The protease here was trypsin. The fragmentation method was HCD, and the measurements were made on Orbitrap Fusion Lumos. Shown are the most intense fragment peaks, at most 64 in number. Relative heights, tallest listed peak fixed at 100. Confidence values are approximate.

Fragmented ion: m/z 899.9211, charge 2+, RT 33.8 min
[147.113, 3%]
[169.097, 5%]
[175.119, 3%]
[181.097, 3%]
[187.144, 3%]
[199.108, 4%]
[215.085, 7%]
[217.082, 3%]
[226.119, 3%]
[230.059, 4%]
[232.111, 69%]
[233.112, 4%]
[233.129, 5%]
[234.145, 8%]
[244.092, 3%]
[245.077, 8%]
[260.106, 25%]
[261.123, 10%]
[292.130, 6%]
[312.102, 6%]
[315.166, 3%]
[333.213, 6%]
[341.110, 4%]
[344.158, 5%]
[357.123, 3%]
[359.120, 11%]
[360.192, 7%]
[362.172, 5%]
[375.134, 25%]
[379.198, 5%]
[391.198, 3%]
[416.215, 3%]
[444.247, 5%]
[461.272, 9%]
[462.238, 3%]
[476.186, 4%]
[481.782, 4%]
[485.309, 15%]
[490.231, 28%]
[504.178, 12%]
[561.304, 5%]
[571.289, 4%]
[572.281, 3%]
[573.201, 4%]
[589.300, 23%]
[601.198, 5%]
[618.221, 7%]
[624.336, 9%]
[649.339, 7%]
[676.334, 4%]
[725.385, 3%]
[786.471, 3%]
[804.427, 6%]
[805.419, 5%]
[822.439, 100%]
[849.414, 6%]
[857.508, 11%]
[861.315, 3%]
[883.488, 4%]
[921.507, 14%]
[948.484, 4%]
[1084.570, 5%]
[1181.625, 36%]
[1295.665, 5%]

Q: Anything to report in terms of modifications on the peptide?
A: Yes. Reportable: carbamidomethylation on C1.

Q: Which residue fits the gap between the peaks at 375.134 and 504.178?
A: The gap is 129.044, which matches glutamate (E), residue mass 129.043.

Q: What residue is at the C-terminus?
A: Residue: lysine (K).

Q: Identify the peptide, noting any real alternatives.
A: C(+57.02)VDENPYVPTYQVSK, secure, 99%

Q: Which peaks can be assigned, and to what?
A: 822.439 is y7+, 232.111 is a2+, 1181.625 is y10+, 490.231 is int. PTYQ, 375.134 is b3+, 260.106 is b2+, 589.300 is int. PTYQV, 921.507 is y8+, 504.178 is b4+, 359.120 is int. DEN, 261.123 is int. PY, 624.336 is y5+, 461.272 is y4+, 234.145 is y2+, 245.077 is int. DE, 360.192 is int. PYV, 618.221 is b5+, 333.213 is y3+, 292.130 is int. YQ, 804.427 is y7-H2O+, 601.198 is b5-NH3+, 1084.570 is y9+, 344.158 is int. PTY-H2O, 805.419 is y7-NH3+, 444.247 is y4-NH3+, 1295.665 is y11+, 362.172 is int. PTY, 233.129 is int. PY-CO, 676.334 is int. PTYQVS, 199.108 is int. PT, 341.110 is int. DEN-H2O, 244.092 is int. EN, 725.385 is y6+, 391.198 is int. YQV, 357.123 is b3-H2O+, 147.113 is y1+, 181.097 is int. PT-H2O, 315.166 is int. QVS, 217.082 is int. DE-CO, 861.315 is b7-NH3+